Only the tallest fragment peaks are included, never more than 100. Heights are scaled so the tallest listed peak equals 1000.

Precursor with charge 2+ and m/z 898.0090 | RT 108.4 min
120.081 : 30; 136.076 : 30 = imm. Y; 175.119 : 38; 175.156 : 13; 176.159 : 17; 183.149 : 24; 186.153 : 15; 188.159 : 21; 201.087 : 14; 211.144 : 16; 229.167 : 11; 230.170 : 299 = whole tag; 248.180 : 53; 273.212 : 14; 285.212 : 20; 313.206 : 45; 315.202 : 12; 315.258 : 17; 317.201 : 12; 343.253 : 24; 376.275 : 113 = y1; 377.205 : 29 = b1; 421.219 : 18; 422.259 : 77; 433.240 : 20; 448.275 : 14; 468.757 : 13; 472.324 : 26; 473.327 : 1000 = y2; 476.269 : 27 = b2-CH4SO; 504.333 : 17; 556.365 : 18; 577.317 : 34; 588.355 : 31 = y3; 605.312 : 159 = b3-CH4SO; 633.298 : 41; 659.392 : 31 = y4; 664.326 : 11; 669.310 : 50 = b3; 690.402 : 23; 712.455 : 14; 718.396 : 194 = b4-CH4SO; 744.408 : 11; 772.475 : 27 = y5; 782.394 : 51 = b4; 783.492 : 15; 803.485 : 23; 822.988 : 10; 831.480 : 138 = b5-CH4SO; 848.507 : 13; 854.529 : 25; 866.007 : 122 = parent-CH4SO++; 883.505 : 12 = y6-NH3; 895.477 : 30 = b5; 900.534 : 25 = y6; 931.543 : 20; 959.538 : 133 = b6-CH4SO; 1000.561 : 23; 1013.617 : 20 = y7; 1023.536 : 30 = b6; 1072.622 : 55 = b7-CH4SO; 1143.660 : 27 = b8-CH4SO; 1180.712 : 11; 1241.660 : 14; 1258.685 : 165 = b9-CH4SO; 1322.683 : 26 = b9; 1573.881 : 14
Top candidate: [TMT6plex]-M[Oxidation]YELIQIADPK[TMT6plex]
Reliability: firm
Molecular formula: C76[13C]8H137N15[15N]2O23S
Calculated mass: 1794.0003 Da
Precursor mass error: +1.8 ppm
Backbone bonds with an ion: 9 of 10
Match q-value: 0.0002
Source protein: GM14349p (anon-WO0153538.36, Q9VAC1)
Position in protein: 447-457
Organism: Drosophila melanogaster
Observed mass: 1794.003 Da
Residues the ladder does not order: Y2-E3

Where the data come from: The sample comes from Drosophila melanogaster. Recorded for this sample: run type: fraction series; strain: w1118; material: thorax (skeletal muscle), male; mixed conditions: age 1 week and 8 weeks; fraction: 1. Peptides were produced with trypsin as the protease. Acquisition details: instrument Orbitrap Fusion, fragmentation HCD.